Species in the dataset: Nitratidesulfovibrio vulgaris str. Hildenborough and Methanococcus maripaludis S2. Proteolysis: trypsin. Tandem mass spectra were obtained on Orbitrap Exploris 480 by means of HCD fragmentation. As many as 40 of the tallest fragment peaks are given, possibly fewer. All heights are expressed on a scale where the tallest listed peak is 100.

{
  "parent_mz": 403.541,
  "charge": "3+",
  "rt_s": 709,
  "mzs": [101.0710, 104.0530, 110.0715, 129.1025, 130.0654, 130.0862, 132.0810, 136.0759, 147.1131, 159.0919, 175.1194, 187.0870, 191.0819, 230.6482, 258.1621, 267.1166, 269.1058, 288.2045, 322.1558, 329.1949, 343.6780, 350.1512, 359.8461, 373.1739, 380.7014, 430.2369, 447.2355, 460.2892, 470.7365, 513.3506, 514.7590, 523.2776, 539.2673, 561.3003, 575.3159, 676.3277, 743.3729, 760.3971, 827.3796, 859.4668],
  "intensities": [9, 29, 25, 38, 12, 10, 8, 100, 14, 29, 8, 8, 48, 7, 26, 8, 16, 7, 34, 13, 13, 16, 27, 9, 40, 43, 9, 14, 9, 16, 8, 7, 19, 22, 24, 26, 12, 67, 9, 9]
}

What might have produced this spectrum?
YVADGQKGQSR
Confidence: confident

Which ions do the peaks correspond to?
{"101.0710": "imm Q", "136.0759": "imm Y", "175.1194": "y1", "343.6780": "y6-NH3 2+", "373.1739": "b7-NH3 2+", "380.7014": "y7 2+", "447.2355": "y4", "514.7590": "y10-NH3 2+", "523.2776": "y10 2+", "575.3159": "y5", "743.3729": "y7-NH3", "760.3971": "y7"}